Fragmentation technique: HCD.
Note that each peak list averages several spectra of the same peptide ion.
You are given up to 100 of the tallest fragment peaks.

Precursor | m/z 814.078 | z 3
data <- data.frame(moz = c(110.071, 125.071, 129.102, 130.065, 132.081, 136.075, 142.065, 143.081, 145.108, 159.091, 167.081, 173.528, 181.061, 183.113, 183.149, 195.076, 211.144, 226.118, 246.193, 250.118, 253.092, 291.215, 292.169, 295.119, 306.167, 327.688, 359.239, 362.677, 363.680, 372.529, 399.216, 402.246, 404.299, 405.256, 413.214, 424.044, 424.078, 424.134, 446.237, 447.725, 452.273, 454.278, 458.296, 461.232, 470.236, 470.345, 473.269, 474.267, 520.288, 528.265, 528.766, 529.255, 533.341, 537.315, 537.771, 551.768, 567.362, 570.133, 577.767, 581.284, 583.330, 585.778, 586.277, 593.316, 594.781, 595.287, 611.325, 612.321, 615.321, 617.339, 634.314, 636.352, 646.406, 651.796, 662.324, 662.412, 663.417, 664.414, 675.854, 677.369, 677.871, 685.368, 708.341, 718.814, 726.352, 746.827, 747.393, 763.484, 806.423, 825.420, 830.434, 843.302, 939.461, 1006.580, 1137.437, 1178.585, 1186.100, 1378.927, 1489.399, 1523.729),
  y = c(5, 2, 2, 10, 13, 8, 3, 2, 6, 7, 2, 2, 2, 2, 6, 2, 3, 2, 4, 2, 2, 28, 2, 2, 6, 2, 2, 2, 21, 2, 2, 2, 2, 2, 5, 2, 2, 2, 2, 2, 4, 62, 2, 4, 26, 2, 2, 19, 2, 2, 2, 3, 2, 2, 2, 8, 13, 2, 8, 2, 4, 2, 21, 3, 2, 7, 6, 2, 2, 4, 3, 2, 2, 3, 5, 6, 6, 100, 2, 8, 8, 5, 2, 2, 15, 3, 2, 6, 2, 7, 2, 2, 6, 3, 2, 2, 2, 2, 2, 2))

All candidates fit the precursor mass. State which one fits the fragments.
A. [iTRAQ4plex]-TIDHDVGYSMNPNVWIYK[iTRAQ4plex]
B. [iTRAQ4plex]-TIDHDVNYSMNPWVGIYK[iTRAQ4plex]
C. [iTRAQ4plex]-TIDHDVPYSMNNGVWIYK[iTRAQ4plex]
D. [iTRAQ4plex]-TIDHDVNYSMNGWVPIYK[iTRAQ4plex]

It's D: [iTRAQ4plex]-TIDHDVNYSMNGWVPIYK[iTRAQ4plex].

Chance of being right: 99%
Fragment assignments: 664.414 [y4] | 454.278 [y2] | 291.215 [y1] | 470.236 [b7^2+] | 363.680 [b5^2+] | 586.277 [b9-H2O^2+] | 474.267 [b3] | 726.352 [b5] | 567.362 [y3] | 551.768 [b8^2+] | 136.075 [immonium Y] | 159.091 [immonium W] | 825.420 [b6] | 595.287 [b9^2+] | 611.325 [b4] | 183.149 [int(PI-CO)] | 939.461 [b7] | 306.167 [b4^2+] | 145.108 [cleaved tag] | 763.484 [y5] | 110.071 [immonium H] | 413.214 [b6^2+] | 461.232 [b7-H2O^2+] | 583.330 [a4] | 651.796 [b10-H2O^2+] | 1006.580 [y7] | 211.144 [int(PI)] | 593.316 [b4-H2O] | 253.092 [int(DH)] | 359.239 [b2] | 646.406 [y4-H2O] | 708.341 [b5-H2O] | 612.321 [b4 isotope] | 473.269 [int(VPIY)]